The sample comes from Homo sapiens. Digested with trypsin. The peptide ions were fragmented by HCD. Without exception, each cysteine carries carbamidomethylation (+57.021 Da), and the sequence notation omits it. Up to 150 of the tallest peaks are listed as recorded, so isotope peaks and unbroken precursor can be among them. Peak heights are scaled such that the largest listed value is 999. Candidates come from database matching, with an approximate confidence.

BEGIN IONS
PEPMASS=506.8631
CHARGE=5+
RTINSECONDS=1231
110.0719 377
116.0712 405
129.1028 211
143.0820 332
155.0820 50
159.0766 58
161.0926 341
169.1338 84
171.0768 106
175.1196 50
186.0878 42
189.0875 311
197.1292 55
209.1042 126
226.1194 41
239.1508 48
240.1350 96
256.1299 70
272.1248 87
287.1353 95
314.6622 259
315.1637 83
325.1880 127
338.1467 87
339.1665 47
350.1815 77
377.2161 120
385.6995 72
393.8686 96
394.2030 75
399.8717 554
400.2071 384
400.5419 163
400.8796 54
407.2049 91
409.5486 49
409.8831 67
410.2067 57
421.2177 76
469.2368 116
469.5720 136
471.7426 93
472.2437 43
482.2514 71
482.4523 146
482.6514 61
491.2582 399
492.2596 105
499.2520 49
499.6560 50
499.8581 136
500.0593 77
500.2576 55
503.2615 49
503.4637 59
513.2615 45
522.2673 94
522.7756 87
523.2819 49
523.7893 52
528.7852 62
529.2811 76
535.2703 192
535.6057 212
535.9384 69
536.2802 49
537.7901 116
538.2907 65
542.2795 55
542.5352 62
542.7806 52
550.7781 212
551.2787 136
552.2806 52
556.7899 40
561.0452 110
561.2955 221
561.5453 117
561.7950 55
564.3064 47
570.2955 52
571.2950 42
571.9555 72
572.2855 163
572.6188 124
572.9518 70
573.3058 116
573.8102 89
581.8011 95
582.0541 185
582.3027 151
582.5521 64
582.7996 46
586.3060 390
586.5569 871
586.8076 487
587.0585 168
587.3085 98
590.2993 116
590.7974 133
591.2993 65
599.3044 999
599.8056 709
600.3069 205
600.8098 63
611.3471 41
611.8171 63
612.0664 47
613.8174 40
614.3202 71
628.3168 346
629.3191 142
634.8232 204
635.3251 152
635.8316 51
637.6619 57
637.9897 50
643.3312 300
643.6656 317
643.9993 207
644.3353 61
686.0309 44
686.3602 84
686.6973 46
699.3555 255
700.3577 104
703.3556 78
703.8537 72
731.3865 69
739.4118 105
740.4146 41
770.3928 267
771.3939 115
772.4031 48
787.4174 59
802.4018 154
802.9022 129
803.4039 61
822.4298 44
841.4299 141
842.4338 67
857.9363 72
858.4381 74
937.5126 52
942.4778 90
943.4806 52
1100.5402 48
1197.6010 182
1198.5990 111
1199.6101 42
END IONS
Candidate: STTGQKPVQPTHAPGTTAAAHNTTR
Match confidence: high, 99%
Modified residues: none | Molecular formula: C105H172N36O37 | Calculated mass: 2529.2684 Da | Error: +4.2 ppm | Protein match: Lysosome-associated membrane glycoprotein 3 (LAMP3, Q9UQV4) | Protein positions: 179-203 | Residues the ladder does not order: S1-T2, T3-Q5, P7-Q9, P10-T11
Identified fragments: imm(H) at 110.0719, AA internal at 143.0820, PG internal at 155.0820, TG internal at 159.0766, a2 at 161.0926, PV-28 internal at 169.1338, b2-18 at 171.0768, y1 at 175.1196, GQ internal at 186.0878, b2 at 189.0875, PV internal at 197.1292, HA internal at 209.1042, QP internal at 226.1194, PGT internal at 256.1299, b3-18 at 272.1248, TGQ internal at 287.1353, y5^2 at 314.6622, y5^2 M+1 at 315.1637, PVQ internal at 325.1880, y6^2 at 350.1815, y3 at 377.2161, y7^2 at 385.6995, y12^3 at 399.8717, y12^3 M+1 at 400.2071, y12^3 M+2 at 400.5419, y12^3 M+3 at 400.8796, PTHA internal at 407.2049, y8^2 at 421.2177, y14^3 at 469.2368, y14^3 M+1 at 469.5720, y9^2 at 471.7426, y9^2 M+1 at 472.2437, y4 at 491.2582, y4 M+1 at 492.2596, PGTTAA internal at 499.2520, precursor-18^5 at 503.2615, precursor-18^5 M+1 at 503.4637, y10-18^2 at 513.2615, y10^2 at 522.2673, y16^3 at 535.2703, y16^3 M+1 at 535.6057, y16^3 M+2 at 535.9384, y11^2 at 550.7781, y11^2 M+1 at 551.2787, y12-18^2 at 590.2993, y12-18^2 M+1 at 590.7974, y12-18^2 M+2 at 591.2993, y12^2 at 599.3044, y12^2 M+1 at 599.8056, y12^2 M+2 at 600.3069, y12^2 M+3 at 600.8098, y5 at 628.3168, y5 M+1 at 629.3191, y13^2 at 634.8232, y13^2 M+1 at 635.3251, y13^2 M+2 at 635.8316, y19^3 at 643.3312, y19^3 M+1 at 643.6656, y19^3 M+2 at 643.9993, y19^3 M+3 at 644.3353, y20^3 at 686.0309, y20^3 M+1 at 686.3602, y20^3 M+2 at 686.6973, y6 at 699.3555, y6 M+1 at 700.3577, y14^2 at 703.3556, y14^2 M+1 at 703.8537, y7 at 770.3928, y7 M+1 at 771.3939, y7 M+2 at 772.4031, y16^2 at 802.4018, y16^2 M+1 at 802.9022, y16^2 M+2 at 803.4039, y8 at 841.4299, y8 M+1 at 842.4338, y9 at 942.4778, y9 M+1 at 943.4806, y11 at 1100.5402, y12 at 1197.6010, y12 M+1 at 1198.5990, y12 M+2 at 1199.6101